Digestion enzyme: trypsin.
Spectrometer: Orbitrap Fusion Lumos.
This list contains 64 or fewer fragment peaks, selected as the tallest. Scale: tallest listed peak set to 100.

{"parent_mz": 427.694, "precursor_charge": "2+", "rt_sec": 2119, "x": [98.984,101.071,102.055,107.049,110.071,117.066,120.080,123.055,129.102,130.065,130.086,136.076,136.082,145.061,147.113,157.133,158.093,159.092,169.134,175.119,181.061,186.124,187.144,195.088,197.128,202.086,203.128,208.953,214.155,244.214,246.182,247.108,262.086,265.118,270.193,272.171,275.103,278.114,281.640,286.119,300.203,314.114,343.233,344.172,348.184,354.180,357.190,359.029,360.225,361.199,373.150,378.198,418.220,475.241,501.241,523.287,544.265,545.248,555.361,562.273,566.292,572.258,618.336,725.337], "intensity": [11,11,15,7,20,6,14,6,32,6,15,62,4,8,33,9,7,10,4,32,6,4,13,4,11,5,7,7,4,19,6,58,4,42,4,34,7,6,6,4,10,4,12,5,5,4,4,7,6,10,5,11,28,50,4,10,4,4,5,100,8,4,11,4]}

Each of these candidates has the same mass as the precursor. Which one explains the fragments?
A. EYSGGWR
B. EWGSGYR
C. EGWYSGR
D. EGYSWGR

Which one? A, EYSGGWR.

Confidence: 99%
Fragment assignments: 562.273 [y5+], 136.076 [Imm-Y], 475.241 [y4+], 265.118 [a2+], 175.119 [y1+], 418.220 [y3+], 102.055 [a1+], 159.092 [Imm-W], 361.199 [y2+], 145.061 [int. SG], 158.093 [y1-NH3+], 275.103 [b2-H2O+], 117.066 [int. SG-CO], 281.640 [y5++], 344.172 [y2-NH3+], 725.337 [y6+], 545.248 [y5-NH3+], 544.265 [y5-H2O+]